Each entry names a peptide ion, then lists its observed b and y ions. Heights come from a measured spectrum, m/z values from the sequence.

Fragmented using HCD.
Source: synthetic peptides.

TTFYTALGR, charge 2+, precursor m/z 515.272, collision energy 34
175.119	24	y1
203.103	28	b2
232.140	5	y2
345.224	10	y3
350.171	2	b3
416.262	20	y4
517.309	76	y5
680.373	85	y6
827.441	100	y7
928.489	4	y8

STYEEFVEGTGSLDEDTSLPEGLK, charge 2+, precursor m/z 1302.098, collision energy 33
147.113	4	y1
189.087	3	b2
260.197	2	y2
317.218	15	y3
352.150	4	b3
446.261	4	y4
481.193	7	b4
543.314	100	y5
610.235	11	b5
656.398	13	y6
743.430	11	y7
757.304	6	b6
844.477	13	y8
856.372	4	b7
959.504	7	y9
1088.547	9	y10
1203.574	7	y11
1316.658	3	y12
1403.690	4	y13
1460.712	12	y14
1561.759	3	y15
1618.781	11	y16
1747.823	11	y17
1846.892	3	y18

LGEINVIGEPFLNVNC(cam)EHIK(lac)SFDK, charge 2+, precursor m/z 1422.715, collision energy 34
147.113	20	y1
171.113	29	b2
262.140	13	y2
300.155	100	b3
409.208	15	y3
413.239	27	b4
496.240	66	y4
527.282	30	b5
626.351	77	b6
696.356	62	y5
809.440	23	y6
946.499	39	y7